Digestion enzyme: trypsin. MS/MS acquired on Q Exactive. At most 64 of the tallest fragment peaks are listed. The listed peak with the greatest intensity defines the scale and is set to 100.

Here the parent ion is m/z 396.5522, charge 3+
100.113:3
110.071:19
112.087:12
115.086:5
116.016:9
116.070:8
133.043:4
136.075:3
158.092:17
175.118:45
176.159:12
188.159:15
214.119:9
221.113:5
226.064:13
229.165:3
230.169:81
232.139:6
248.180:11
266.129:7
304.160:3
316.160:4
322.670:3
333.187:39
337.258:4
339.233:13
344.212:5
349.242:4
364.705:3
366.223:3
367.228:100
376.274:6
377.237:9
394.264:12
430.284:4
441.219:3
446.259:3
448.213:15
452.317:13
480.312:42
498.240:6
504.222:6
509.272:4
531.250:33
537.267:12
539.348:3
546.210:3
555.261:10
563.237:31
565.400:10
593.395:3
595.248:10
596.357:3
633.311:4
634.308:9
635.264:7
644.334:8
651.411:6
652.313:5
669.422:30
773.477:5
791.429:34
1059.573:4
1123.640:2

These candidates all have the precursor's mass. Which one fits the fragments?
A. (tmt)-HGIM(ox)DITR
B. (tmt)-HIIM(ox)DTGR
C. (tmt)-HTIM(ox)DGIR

B, that is, (tmt)-HIIM(ox)DTGR. Matched b and y ion counts: 2 for A, 8 for B and 3 for C.

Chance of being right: 99%
Labelled peaks: 367.228: b1; 230.169: intact tag; 175.118: y1; 480.312: b2; 333.187: y3; 531.250: y5-CH4SO; 110.071: immonium H; 158.092: y1-NH3; 448.213: y4; 339.233: a1; 452.317: a2; 112.087: immonium R-NH3; 595.248: y5; 565.400: a3; 644.334: y6-CH4SO; 232.139: y2; 316.160: y3-NH3; 593.395: b3